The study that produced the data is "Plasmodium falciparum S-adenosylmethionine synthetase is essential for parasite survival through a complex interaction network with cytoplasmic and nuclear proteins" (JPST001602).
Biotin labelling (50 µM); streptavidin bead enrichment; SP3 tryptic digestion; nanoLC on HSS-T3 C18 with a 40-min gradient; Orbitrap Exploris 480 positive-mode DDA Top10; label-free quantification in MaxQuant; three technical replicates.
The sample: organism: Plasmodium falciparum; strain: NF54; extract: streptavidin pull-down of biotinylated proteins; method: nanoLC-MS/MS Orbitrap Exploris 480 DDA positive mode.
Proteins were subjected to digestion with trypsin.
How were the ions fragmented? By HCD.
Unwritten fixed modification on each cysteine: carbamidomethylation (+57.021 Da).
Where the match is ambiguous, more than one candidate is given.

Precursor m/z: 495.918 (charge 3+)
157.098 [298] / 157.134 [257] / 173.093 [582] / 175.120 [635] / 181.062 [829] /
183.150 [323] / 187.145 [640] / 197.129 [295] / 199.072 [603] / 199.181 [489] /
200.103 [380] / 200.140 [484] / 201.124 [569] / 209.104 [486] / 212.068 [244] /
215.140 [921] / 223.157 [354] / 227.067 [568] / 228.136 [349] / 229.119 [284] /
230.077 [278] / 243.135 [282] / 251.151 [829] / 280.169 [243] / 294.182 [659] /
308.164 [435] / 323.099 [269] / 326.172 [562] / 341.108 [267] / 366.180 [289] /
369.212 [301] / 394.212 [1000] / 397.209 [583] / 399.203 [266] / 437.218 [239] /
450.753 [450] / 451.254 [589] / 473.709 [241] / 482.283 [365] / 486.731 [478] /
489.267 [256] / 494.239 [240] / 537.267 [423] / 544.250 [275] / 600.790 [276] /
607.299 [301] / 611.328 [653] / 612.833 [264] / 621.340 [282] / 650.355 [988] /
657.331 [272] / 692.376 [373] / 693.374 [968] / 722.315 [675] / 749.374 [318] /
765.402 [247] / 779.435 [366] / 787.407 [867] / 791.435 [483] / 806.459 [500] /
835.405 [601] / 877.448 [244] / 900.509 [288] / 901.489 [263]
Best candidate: EDNNIIHLNEFK
Match probability: 0.99
Formula: C65H100N18O22
Share of listed intensity explained: 22%
Order not shown by the fragments: E1-D2, N3-I5, N9-E10, F11-K12
Matched peaks: 294.182 is y2, 537.267 is y4, 650.355 is y5, 787.407 is y6, 394.212 is y6²⁺, 900.509 is y7, 450.753 is y7²⁺, 621.340 is y10²⁺, 612.833 is y10-NH3²⁺, 227.067 is b2-H2O, 341.108 is b3-H2O, 494.239 is internal-HLNE